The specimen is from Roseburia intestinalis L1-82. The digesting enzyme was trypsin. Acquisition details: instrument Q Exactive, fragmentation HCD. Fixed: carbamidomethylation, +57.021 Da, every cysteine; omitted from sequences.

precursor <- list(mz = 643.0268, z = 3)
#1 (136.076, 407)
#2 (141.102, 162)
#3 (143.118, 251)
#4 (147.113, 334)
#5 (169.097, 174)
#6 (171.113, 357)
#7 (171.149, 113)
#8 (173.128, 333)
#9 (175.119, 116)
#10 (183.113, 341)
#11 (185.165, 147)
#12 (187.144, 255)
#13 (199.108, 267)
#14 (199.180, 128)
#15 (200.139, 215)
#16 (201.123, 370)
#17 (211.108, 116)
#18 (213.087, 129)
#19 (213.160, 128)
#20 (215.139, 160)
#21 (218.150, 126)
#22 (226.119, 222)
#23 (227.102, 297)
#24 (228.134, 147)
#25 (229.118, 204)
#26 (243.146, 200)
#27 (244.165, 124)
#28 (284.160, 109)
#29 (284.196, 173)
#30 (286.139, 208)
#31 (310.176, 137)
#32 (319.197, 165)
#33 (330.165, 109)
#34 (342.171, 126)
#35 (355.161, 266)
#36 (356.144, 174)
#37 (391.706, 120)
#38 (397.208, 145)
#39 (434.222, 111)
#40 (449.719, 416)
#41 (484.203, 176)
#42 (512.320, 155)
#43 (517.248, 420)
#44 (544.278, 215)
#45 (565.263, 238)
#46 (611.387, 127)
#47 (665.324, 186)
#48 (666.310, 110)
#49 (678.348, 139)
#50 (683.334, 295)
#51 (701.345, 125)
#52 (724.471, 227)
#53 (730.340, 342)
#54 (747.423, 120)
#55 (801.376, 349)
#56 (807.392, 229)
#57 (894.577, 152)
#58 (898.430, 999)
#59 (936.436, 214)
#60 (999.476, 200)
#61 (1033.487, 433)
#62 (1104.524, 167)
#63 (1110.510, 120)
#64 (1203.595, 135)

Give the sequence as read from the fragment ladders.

The neutral mass of the precursor (m/z 643.0268, 3+) is 1926.059 Da.

y ions in order from the C-terminus, measured from water plus a proton (19.018):
y1 147.113: +128.095 = K
y2 218.150: +71.037 = A
y3 319.197: +101.047 = T
y4 434.222: +115.025 = a gap consistent with D
y5 565.263: +131.041 = M
y6 678.348: +113.085 = L/I
y7 807.392: +129.044 = E
y8 936.436: +129.044 = E
y9 1033.487: +97.051 = P
y10 1104.524: +71.037 = A
y11 1203.595: +99.071 = V
From: last y ion; to: whole peptide (MH+); difference: 723.47 = an open gap

b series, N-terminal residue first, counted from a proton (1.007):
b2 171.113: +170.106 = a gap (could be A + V, or G + L/I, in either order)
b3 284.196: +113.083 = L/I
b ion 724.471: +440.275 = an open gap
b ion 894.577: +170.106 = a gap (could be A + V, or G + L/I, in either order)

These singly charged ions give only part of the sequence: [gap 170.106]L[gap 440.275]VAPEELM[gap 115.025]TAK. Leu and Ile weigh the same, so both are written L.

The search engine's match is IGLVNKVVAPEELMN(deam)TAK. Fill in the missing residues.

170.106 Da is IG, whose residues add up to 170.106.
440.275 Da is VNKV, whose residues add up to 440.275.
115.025 Da is N(deam), whose residues add up to 115.027.
Total: 1926.050 Da calculated, 1926.059 Da from the precursor.

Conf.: confident, 99%
Assignments:
- y_9+, 1033.487
- y_9++, 517.248
- y_2-NH3+, 201.123
- b_2+, 171.113
- y_1+, 147.113
- a_2+, 143.118
- y_5+, 565.263
- y_7+, 807.392
- b_7+, 724.471
- y_2-H2O+, 200.139
- y_8+, 936.436
- internal PEE, 356.144
- b_3+, 284.196
- y_10+, 1104.524
- y_3+, 319.197
- b_9+, 894.577
- internal VAPE, 397.208
- y_6+, 678.348
- y_11+, 1203.595
- y_2+, 218.150
- b_14++, 747.423
- y_4+, 434.222